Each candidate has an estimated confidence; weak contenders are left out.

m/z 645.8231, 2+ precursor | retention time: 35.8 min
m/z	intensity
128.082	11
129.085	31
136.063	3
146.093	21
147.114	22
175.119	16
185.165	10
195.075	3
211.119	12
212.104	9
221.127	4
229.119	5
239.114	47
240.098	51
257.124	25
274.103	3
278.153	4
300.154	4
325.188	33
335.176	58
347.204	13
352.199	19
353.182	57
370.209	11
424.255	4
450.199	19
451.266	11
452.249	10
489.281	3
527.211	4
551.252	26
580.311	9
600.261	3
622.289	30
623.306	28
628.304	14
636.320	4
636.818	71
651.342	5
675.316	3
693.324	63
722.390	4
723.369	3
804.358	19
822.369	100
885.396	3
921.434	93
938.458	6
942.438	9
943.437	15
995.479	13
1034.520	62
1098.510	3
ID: QQIVEAATDGMK
How sure: very high
Calculated mass: 1289.6286 Da
Cleavages seen: 10 of 11
Stretches of unproven order: none
Peak labels: 147.11 -> y1+; 229.12 -> int(VE); 239.11 -> b2-H2O+; 240.10 -> b2-NH3+; 257.12 -> b2+; 274.10 -> int(TDG); 278.15 -> y2+; 300.15 -> int(VEA); 335.18 -> y3+; 352.20 -> b3-H2O+; 353.18 -> b3-NH3+; 370.21 -> b3+; 450.20 -> y4+; 451.27 -> b4-H2O+; 452.25 -> b4-NH3+; 551.25 -> y5+; 580.31 -> b5-H2O+; 622.29 -> y6+; 636.82 -> p-H2O++; 651.34 -> b6-H2O+; 675.32 -> y7-H2O+; 693.32 -> y7+; 722.39 -> b7-H2O+; 723.37 -> b7-NH3+; 804.36 -> y8-H2O+; 822.37 -> y8+; 921.43 -> y9+; 938.46 -> b9-H2O+; 995.48 -> b10-H2O+; 1034.52 -> y10+

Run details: Sample organism: Brucella abortus. Sample conditions: strain: 104-M; material: cells. The protease used was trypsin. Mass spectrometer used: Q Exactive.